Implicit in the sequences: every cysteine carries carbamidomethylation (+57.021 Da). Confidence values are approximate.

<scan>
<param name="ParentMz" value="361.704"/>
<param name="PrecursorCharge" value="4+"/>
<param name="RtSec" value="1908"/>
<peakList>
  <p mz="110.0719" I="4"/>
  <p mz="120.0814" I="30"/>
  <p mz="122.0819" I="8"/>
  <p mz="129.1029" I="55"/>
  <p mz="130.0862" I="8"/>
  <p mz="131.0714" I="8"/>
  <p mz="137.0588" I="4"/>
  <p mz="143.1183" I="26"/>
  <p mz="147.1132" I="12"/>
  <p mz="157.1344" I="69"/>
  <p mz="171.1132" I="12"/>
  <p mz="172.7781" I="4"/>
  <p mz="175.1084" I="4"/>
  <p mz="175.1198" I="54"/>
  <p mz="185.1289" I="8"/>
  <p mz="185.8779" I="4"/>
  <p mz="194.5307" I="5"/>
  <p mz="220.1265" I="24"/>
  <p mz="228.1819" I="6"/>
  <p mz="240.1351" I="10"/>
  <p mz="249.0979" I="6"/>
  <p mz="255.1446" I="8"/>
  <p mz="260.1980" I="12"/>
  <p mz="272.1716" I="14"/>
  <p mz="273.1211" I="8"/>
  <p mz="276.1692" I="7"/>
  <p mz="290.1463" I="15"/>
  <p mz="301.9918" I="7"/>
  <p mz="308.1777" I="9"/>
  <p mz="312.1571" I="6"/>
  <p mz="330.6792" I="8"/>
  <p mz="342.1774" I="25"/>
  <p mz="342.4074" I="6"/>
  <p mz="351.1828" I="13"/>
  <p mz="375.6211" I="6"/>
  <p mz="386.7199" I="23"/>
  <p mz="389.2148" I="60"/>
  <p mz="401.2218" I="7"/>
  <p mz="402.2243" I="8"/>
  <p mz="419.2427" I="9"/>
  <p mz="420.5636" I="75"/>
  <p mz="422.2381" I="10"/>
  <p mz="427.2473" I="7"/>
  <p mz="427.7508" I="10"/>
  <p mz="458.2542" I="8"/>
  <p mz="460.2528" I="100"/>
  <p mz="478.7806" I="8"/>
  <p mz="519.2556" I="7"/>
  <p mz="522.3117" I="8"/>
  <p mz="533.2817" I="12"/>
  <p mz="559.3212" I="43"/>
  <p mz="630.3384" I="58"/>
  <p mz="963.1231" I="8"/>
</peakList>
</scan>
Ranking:
1. ALTDREKAVAVDR [99%]
PTMs: none; Elemental formula: C60H106N20O21; Bonds covered: 7 of 12; Source protein: Guanylate-binding protein 6 (GBP6, Q6ZN66); Organism: Homo sapiens; Measured neutral mass: 1442.787 Da
Fragment matches:
175.12: y1
290.15: y2
389.21: y3
460.25: y4
559.32: y5
630.34: y11²⁺
420.56: y11³⁺
458.25: y12³⁺
185.13: b2
273.12: y2-NH3
157.13: a2
143.12: internal AV-CO
171.11: internal AV

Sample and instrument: The sample material stems from Homo sapiens. Cleaved with trypsin. Peptide fragmentation: HCD.